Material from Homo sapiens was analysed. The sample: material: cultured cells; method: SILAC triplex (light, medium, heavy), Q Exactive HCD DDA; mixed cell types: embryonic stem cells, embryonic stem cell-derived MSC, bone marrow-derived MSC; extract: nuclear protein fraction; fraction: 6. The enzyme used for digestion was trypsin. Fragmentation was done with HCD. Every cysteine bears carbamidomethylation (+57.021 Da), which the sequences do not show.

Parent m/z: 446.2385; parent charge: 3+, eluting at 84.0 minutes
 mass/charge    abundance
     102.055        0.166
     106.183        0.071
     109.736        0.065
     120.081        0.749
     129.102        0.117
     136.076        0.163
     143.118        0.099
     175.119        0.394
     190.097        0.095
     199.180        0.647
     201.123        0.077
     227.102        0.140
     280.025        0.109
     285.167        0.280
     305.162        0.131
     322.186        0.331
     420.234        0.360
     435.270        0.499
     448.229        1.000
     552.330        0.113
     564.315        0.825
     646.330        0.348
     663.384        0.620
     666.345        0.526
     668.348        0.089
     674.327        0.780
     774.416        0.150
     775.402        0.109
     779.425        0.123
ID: RQYPEVEIFR
P(correct): 99%
Formula: C61H93N17O17
Protein match: Histone-lysine N-methyltransferase, H3 lysine-36 specific (NSD1, Q96L73)
Protein positions: 1939-1948
Organism: Homo sapiens
Neutral mass: 1335.694 Da
Annotation:
448.229	b3
564.315	y4
674.327	b5
120.081	F immonium
663.384	y5
435.270	y3
175.119	y1
420.234	a3
646.330	a5
322.186	y2
285.167	b2
102.055	E immonium
136.076	Y immonium
774.416	y6-H2O
227.102	PE internal
305.162	y2-NH3
775.402	y6-NH3